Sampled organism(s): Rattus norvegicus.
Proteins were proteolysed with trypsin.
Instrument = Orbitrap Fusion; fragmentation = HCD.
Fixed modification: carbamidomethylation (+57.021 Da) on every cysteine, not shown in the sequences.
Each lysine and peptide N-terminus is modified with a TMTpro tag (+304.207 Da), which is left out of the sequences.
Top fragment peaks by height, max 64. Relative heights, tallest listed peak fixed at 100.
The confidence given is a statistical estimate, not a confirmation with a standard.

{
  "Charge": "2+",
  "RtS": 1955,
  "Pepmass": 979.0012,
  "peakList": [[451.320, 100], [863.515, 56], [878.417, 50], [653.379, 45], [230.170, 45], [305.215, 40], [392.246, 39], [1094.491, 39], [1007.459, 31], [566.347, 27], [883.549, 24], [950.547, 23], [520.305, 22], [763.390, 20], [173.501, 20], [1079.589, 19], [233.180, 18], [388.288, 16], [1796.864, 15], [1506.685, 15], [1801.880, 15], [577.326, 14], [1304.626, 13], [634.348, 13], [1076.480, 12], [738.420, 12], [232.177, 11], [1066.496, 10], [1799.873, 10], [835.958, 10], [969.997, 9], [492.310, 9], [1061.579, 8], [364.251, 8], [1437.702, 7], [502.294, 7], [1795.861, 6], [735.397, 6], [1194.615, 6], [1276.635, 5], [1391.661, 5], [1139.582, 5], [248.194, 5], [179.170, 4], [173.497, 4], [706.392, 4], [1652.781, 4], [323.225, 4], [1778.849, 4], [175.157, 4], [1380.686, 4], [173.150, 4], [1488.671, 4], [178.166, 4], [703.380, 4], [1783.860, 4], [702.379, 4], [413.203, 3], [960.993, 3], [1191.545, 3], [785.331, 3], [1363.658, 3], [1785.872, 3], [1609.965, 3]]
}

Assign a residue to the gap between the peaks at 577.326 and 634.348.
It works out to 57.022, which fits glycine (G) (residue mass 57.021).

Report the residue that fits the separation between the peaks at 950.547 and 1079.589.
The match is glutamate (E): gap 129.042, residue mass 129.043.

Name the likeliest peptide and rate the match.
SQGGEDESPLSDK (99%)

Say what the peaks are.
305.215 = whole tag, 364.251 = a1, 392.246 = b1, 413.203 = internal PLSD, 451.320 = y1, 492.310 = a2, 502.294 = b2-H2O, 520.305 = b2, 566.347 = y2, 577.326 = b3, 634.348 = b4, 653.379 = y3, 735.397 = a5, 763.390 = b5, 863.515 = y5, 878.417 = b6, 950.547 = y6, 969.997 = precursor-H2O²⁺, 1007.459 = b7, 1061.579 = y7-H2O, 1066.496 = a8, 1076.480 = b8-H2O, 1079.589 = y7, 1094.491 = b8, 1191.545 = b9, 1194.615 = y8, 1276.635 = a10, 1304.626 = b10, 1363.658 = y10-NH3, 1380.686 = y10, 1391.661 = b11, 1437.702 = y11, 1488.671 = b12-H2O, 1506.685 = b12